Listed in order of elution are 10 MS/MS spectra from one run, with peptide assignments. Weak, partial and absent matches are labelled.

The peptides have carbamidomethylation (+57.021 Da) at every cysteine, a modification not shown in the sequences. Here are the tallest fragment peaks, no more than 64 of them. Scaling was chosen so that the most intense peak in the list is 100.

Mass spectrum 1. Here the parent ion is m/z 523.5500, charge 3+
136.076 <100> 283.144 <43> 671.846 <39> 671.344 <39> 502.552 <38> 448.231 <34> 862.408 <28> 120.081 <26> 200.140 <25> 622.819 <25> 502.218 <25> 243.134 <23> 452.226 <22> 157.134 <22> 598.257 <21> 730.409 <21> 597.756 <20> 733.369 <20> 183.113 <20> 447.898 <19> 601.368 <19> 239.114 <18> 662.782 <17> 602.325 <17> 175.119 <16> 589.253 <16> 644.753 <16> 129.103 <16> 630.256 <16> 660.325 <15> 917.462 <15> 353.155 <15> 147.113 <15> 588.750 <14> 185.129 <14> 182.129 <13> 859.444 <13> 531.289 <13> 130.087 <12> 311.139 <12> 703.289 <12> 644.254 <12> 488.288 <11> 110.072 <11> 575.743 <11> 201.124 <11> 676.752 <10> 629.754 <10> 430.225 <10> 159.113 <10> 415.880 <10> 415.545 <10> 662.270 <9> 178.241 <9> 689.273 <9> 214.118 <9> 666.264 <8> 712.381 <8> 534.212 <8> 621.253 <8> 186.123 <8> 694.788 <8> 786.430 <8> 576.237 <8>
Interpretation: YFLM(ox)GGSPTDNNAK and a calcium ion in place of two protons (+37.947 Da), position not fixed by the fragments
Confidence: 40%
Alternatives: something else (60%)
Marked peaks:
120.081,immonium F
129.103,y1-H2O
130.087,y1-NH3
136.076,immonium Y
147.113,y1
200.140,y2-H2O
201.124,y2-NH3
283.144,a2
311.139,b2
502.218,precursor-CH4SO(3+)
502.552,precursor-CH4SO(3+) M+1
597.756,y12-CH4SO(2+)
598.257,y12-CH4SO(2+) M+1
621.253,y12-NH3(2+)
629.754,y12(2+)
630.256,y12(2+) M+1
694.788,y13-NH3(2+)
703.289,y13(2+)

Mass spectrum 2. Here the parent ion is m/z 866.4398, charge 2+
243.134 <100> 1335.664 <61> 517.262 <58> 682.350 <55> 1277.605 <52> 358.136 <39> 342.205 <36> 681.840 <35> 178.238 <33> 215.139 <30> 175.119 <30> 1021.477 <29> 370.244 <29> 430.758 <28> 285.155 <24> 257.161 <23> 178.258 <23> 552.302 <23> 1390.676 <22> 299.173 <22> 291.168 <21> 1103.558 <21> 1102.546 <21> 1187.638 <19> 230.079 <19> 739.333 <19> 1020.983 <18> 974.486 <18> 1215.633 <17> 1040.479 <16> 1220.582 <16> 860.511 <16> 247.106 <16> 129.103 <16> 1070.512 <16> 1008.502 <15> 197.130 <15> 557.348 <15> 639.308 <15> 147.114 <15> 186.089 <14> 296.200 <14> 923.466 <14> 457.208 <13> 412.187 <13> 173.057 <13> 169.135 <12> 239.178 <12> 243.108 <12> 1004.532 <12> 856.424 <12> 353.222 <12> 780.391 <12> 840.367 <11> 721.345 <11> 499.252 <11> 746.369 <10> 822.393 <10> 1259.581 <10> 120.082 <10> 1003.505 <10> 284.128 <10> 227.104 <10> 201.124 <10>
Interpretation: IEVIGPDIDQIPEGSK and a sodium ion in place of a proton (+21.982 Da), position not fixed by the fragments
Confidence: 90%
Protein match: Carbon monoxide dehydrogenase/acetyl-CoA synthase subunit alpha (P27988); Location: 366-381
Marked peaks:
129.103,y1-H2O
147.114,y1
215.139,a2
243.134,b2
291.168,y3
342.205,b3
499.252,y5-H2O
517.262,y5
639.308,y12(2+)
974.486,b9
1008.502,y9
1102.546,b10
1103.558,b10 M+1
1187.638,a11
1215.633,b11
1220.582,y11
1259.581,y12-H2O
1277.605,y12
1390.676,y13

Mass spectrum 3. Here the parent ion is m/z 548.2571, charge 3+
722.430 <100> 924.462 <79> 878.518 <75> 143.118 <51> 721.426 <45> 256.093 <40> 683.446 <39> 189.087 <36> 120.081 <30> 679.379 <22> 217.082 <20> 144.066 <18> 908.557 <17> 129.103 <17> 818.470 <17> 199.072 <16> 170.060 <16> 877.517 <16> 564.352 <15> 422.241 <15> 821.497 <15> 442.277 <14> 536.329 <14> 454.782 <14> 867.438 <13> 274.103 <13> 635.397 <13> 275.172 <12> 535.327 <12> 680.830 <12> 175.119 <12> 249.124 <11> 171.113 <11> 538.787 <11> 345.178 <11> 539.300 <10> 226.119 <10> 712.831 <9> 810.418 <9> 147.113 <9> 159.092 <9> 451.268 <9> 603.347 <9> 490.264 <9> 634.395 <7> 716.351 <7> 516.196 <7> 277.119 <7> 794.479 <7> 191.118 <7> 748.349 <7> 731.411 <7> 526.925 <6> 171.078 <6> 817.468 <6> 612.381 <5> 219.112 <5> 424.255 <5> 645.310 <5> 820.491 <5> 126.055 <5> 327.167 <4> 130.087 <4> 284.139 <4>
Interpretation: FAAGLAEAM(ox)DAVPGIR and a calcium ion in place of two protons (+37.947 Da), position not fixed by the fragments
Confidence: 35%
Alternatives: something else (65%)
Marked peaks:
120.081,immonium F
175.119,y1
191.118,a2
219.112,b2
442.277,y4
526.925,precursor-CH4SO(3+)
612.381,y6
680.830,y14-CH4SO(2+)
712.831,y14(2+)
716.351,y15-CH4SO(2+)
748.349,y15(2+)

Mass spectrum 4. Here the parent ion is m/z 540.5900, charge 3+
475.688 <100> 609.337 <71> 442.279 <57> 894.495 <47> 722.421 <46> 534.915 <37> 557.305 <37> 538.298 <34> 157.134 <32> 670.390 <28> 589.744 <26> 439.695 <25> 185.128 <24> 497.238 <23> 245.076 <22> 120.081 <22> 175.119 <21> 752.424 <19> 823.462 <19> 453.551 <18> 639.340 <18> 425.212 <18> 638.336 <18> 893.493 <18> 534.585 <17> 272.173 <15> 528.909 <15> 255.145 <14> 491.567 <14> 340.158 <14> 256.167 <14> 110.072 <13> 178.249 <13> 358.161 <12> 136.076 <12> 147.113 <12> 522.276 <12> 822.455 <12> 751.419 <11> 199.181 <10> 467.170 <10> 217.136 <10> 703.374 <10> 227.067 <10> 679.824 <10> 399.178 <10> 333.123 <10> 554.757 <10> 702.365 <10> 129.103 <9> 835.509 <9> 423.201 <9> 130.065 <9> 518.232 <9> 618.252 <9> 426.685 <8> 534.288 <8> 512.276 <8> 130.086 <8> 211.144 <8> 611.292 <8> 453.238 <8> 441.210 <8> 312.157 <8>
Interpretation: FNHLDLGDIDGIPR and a potassium ion in place of a proton (+37.956 Da), position not fixed by the fragments
Confidence: 90%
Marked peaks:
110.072,immonium H
120.081,immonium F
175.119,y1
255.145,y2-NH3
272.173,y2
399.178,b3
442.279,y4
453.551,y12(3+)
467.170,b8-NH3(2+)
475.688,b8(2+)
491.567,y13(3+)
497.238,y9(2+)
534.585,precursor-H2O(3+)
534.915,precursor-NH3(3+)
554.757,y10(2+)
557.305,y5
589.744,b10(2+)
611.292,y11(2+)
618.252,b11(2+)
670.390,y6
679.824,y12(2+)

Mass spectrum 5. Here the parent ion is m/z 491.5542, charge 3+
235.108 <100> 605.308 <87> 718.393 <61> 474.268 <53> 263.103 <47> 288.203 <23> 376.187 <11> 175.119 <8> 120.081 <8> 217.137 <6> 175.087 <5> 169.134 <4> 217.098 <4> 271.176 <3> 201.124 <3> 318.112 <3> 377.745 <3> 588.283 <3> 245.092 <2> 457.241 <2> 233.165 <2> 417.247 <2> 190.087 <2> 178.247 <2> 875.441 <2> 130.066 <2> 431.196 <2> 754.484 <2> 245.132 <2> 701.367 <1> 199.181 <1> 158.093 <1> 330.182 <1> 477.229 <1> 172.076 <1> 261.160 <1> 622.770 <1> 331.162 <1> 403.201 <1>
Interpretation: DLDASDMLIDGASK plus a sodium ion in place of a proton (+21.982 Da), site not determined
Confidence: 35%
Alternatives: something else (65%)
Marked peaks:
201.124,a2
477.229,y5
622.770,y12(2+)

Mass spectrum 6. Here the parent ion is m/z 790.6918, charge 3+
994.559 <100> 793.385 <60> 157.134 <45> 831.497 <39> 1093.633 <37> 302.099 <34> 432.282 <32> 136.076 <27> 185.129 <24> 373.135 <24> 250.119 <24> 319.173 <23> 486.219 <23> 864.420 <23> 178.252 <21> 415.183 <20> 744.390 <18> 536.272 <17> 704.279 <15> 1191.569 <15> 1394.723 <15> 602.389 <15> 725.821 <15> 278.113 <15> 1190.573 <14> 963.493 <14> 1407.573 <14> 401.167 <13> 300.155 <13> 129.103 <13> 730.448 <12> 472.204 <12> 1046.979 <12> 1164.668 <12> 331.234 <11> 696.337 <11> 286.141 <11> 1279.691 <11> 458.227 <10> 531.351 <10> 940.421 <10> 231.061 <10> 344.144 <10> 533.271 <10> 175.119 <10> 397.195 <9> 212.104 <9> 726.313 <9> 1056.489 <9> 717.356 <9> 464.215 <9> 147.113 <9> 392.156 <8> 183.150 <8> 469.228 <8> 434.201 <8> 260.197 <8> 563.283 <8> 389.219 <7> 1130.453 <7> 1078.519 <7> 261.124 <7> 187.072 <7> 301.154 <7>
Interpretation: NYNVNGVNYTMDVAPYVDSGR with a sodium ion in place of a proton (+21.982 Da) (unlocalised)
Confidence: 90%
Protein match: Copper amine oxidase-like protein (Moth_2343, Q2RG10); Location: 636-656
Marked peaks:
136.076,immonium Y
175.119,y1
250.119,a2
278.113,b2
319.173,y3
392.156,b3
397.195,y7(2+)
434.201,y4
533.271,y5
696.337,y6
793.385,y7
864.420,y8
940.421,y17(2+)
963.493,y9
1046.979,y19(2+)
1407.573,b12

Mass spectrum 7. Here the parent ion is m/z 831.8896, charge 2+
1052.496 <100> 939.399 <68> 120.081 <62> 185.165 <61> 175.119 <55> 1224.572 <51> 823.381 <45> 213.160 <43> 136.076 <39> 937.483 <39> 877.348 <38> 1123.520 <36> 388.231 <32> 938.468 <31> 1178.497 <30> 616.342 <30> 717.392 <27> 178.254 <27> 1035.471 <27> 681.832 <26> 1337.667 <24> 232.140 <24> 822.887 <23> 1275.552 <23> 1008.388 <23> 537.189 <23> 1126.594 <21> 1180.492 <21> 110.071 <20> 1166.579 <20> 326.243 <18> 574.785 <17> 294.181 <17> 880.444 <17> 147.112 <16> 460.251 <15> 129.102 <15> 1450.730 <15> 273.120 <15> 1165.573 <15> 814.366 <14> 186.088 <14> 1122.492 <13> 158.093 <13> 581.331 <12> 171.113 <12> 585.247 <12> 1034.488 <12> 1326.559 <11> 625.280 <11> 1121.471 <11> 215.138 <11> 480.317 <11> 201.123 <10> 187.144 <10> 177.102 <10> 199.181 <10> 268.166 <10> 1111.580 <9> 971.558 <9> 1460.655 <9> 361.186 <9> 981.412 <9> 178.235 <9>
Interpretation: none found

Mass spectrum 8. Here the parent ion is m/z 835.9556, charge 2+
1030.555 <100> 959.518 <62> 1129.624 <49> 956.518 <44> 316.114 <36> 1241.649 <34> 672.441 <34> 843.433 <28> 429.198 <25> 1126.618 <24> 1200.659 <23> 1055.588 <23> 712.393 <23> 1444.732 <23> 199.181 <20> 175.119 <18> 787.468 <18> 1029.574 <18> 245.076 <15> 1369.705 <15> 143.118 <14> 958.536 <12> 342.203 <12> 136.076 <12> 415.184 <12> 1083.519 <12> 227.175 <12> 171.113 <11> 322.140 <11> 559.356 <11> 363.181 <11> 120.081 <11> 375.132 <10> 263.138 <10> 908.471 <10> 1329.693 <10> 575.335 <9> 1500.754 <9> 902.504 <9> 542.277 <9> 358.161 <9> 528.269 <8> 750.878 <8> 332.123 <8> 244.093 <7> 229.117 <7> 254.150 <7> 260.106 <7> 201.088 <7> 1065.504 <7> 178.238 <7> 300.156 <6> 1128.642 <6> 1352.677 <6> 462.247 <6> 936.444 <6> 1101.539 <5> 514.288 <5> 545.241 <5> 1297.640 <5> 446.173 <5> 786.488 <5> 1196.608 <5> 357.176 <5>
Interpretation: ILDEAVAGDN(deam)IGTLLR
Confidence: 99%
Intensity explained: 57%; Cleavages seen: 11 of 15; Order not shown by the fragments: G12-L15
Marked peaks:
143.118,int. AV-CO
171.113,int. AV
175.119,y1
199.181,a2
201.088,int. EA
227.175,b2
229.117,int. LD
244.093,int. AGD
245.076,int. DE
300.156,int. EAV
316.114,int. DEA
342.203,b3
358.161,int. LDE
415.184,int. DEAV
429.198,int. LDEA
559.356,y5
672.441,y6
712.393,b7
787.468,y7
902.504,y8
959.518,y9
1030.555,y10
1129.624,y11
1200.659,y12
1329.693,y13
1444.732,y14

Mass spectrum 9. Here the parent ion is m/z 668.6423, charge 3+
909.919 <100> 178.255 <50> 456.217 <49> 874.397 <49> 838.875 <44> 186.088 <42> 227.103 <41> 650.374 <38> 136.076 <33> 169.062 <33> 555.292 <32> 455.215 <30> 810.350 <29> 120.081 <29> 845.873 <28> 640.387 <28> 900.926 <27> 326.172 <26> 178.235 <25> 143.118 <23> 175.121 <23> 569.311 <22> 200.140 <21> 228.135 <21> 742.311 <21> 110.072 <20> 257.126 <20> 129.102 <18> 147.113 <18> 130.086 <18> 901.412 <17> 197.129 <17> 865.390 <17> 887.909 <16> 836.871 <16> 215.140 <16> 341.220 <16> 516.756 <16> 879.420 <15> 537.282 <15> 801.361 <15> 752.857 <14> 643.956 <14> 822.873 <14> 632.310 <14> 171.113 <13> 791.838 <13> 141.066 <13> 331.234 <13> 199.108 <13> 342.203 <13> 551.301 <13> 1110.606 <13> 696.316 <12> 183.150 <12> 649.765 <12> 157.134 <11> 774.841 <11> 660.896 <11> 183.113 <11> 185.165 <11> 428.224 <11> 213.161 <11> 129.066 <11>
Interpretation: unknown

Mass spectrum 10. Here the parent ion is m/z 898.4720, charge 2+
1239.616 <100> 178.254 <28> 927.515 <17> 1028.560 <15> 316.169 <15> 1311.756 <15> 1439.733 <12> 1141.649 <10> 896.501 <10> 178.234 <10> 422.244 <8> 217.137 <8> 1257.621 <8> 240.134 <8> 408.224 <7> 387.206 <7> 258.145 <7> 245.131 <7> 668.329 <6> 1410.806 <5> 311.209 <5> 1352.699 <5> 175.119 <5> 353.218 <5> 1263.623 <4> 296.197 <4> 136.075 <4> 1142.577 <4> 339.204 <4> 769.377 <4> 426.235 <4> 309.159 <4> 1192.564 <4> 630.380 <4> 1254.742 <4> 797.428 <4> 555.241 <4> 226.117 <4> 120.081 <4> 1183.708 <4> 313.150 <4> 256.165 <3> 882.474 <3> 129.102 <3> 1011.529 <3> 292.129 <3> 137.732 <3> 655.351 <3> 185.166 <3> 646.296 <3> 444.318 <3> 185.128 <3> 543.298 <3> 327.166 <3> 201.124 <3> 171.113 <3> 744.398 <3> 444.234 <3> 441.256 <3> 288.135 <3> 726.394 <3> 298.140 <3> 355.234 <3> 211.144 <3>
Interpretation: LGSVSIPMDVAAQVVN(-nh3)GR
Confidence: 55%
Alternatives: LGSVSIPMDVAAQ(-nh3)VVNGR (15%); something else (30%)
Marked peaks (top candidate):
171.113,b2
175.119,y1
240.134,b3-H2O
258.145,b3
339.204,b4-H2O
426.235,b5-H2O
655.351,y6
726.394,y7
797.428,y8
896.501,y9
1011.529,y10
1142.577,y11
1239.616,y12
1352.699,y13
1439.733,y14

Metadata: This one is from Moorella thermoacetica ATCC 39073. The peptides result from digestion with trypsin. MS/MS on Orbitrap Fusion Lumos, fragmentation by HCD.